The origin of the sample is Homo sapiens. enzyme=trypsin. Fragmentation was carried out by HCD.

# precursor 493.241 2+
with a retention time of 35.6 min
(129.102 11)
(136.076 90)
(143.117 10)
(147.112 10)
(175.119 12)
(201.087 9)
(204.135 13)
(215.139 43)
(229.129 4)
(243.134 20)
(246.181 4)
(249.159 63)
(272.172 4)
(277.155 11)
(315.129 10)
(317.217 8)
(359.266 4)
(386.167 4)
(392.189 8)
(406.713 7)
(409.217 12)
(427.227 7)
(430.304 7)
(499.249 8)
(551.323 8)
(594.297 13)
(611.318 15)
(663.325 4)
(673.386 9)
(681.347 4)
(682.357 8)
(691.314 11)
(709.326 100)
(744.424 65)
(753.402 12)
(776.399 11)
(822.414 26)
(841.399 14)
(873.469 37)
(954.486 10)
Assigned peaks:
m/z 175.12: y1
m/z 409.22: y3
m/z 594.30: y5
m/z 709.33: y6
m/z 822.41: y7
m/z 277.16: b2
m/z 229.13: y2-17
m/z 392.19: y3-17
m/z 249.16: a2
m/z 136.08: immonium Y
Best match: YLN(+0.98)NAYAR [very high, 98%]
Modified residues: deamidation on N3
Formula: C44H64N12O14
Calculated monoisotopic mass: 984.4665 Da
Matched intensity: 47%
From protein: Chloride intracellular channel protein 6 (CLIC6, Q96NY7)
Residues: 672-679
Protein's organism: Homo sapiens
Neutral mass: 984.467 Da
Residues whose order the peaks leave open: N4-A5, Y6-A7